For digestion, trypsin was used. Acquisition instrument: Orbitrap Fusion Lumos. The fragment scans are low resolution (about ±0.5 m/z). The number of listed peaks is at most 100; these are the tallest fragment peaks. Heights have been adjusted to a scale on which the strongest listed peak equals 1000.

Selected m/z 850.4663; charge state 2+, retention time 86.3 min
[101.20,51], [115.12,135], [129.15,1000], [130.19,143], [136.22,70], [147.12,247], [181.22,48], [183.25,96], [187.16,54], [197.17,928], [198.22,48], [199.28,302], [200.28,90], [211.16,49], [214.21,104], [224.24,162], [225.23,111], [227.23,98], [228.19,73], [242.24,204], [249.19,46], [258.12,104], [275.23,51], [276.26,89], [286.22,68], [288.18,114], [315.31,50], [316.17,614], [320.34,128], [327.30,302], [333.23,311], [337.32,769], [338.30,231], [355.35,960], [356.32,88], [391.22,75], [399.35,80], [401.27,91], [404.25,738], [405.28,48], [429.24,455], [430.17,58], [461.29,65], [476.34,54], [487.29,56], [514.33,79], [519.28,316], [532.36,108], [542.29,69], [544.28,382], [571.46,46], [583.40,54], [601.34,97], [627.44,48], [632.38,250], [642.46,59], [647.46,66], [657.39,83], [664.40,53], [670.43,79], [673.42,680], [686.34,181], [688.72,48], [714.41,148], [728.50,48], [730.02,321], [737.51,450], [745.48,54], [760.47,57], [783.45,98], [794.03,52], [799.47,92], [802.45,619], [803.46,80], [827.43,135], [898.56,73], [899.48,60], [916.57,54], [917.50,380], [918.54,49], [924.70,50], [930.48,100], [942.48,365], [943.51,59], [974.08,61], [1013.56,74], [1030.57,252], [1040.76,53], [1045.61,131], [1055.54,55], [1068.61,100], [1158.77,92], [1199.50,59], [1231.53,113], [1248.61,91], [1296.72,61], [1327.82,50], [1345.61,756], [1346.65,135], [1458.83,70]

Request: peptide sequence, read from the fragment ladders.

Neutral mass 1698.918 Da (precursor m/z 850.4663, 2+).

y series | from C-terminus | start H2O + H+ (19.018):
y1 147.12: +128.10 = K/Q
y2 276.26: +129.14 = E
y3 333.23: +56.97 = G
y4 404.25: +71.02 = A
y5 519.28: +115.03 = D
y6 632.38: +113.10 = L/I
y7 745.48: +113.10 = L/I
y8 802.45: +56.97 = G
y9 917.50: +115.05 = D
y10 1030.57: +113.07 = L/I
y? 1248.61: +218.04 = a gap that could be A + F, or A + M(+15.99), or M + S
y? 1345.61: +97.00 = P
y? 1458.83: +113.22 = L/I
Delta (MH+ - last y): 241.10 = a gap that could be K/Q + L/I

b ladder as read from the N-terminus, with a proton (1.007) as the base:
b2 242.24: +241.23 = a gap that could be K/Q + L/I
b3 355.35: +113.11 = L/I
b5 670.43: +315.08 = a gap that could be E + W
b6 783.45: +113.02 = L/I
b7 898.56: +115.11 = D
b9 1068.61: +170.05 = a gap that could be A + V, or G + L/I
b11 1296.72: +228.11 = a gap that could be D + L/I, or E + V, or M + P, or N + N

What the steps support is [241.23 Da]LP[218.04 Da]LDGLLDAGE(K/Q); they leave the rest open. Any L could be I.

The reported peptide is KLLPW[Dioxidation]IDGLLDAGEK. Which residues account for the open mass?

241.23: KL, 241.179 by calculation
218.04: W[Dioxidation], 218.069 by calculation
Total: 1698.919 Da calculated, 1698.918 Da from the precursor.

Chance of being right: 90%
Marked peaks: y1-H2O = 129.15; b3 = 355.35; b3-H2O = 337.32; y12 = 1345.61; y4 = 404.25; y12++ = 673.42; y8 = 802.45; y3-NH3 = 316.17; y9 = 917.50; y13++ = 730.02; y5 = 519.28; y3 = 333.23; a3 = 327.30; y10 = 1030.57; y6 = 632.38; y1 = 147.12; b2 = 242.24; b2-H2O = 224.24; y12 isotope = 1346.65; y11-NH3 = 1231.53; a2 = 214.21; y2-H2O = 258.12; b9 = 1068.61; b6 = 783.45; y11 = 1248.61; y2 = 276.26; b3 isotope = 356.32; y8 isotope = 803.46; b5 = 670.43; y10-NH3 = 1013.56; b7 = 898.56; y13 = 1458.83; b11 = 1296.72; a5 = 642.46; y7 = 745.48; a1 = 101.20; y12-H2O = 1327.82; y9 isotope = 918.54; y4 isotope = 405.28; y7-NH3 = 728.50